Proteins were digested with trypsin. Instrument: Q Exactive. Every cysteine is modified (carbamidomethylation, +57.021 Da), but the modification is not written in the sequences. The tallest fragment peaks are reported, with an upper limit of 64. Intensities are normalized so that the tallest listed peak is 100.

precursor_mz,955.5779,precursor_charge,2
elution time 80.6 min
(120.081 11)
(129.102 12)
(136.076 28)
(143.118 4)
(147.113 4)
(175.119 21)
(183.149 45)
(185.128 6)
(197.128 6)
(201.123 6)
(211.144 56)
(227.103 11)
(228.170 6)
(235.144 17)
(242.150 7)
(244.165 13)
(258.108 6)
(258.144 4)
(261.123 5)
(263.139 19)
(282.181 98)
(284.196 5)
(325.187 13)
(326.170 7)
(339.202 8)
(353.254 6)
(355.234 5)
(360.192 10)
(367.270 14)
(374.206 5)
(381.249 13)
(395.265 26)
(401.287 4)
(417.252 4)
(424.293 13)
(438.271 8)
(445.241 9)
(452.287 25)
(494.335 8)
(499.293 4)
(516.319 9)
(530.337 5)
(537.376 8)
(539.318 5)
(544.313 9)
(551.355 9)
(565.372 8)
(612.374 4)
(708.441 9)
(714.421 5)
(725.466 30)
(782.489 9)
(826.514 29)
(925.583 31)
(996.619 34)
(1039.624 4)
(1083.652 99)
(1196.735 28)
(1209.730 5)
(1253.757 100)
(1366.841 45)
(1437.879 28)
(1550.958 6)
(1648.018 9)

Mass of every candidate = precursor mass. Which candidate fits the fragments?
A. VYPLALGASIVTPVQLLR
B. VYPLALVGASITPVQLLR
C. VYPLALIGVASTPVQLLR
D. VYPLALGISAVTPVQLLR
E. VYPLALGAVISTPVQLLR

D fits best. Matched b and y ion counts: 15 for A, 12 for B, 13 for C, 17 for D and 14 for E.

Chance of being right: 99%
Peak assignments: 136.076: Y immonium; 175.119: y1; 183.149: internal PL-CO; 185.128: internal LA; 197.128: internal PV; 201.123: internal IS; 211.144: internal PL; 235.144: a2; 242.150: internal QL; 258.144: internal GIS; 261.123: internal YP; 263.139: b2; 282.181: internal PLA; 284.196: internal LGI; 325.187: internal PVQ; 355.234: internal QLL; 360.192: b3; 374.206: internal YPL; 395.265: internal PLAL; 401.287: y3; 438.271: internal PVQL; 452.287: internal PLALG; 516.319: a5; 544.313: b5; 551.355: internal PVQLL; 565.372: internal PLALGI; 708.441: y6-NH3; 714.421: b7; 725.466: y6; 826.514: y7; 925.583: y8; 996.619: y9; 1083.652: y10; 1196.735: y11; 1253.757: y12; 1366.841: y13; 1437.879: y14; 1550.958: y15; 1648.018: y16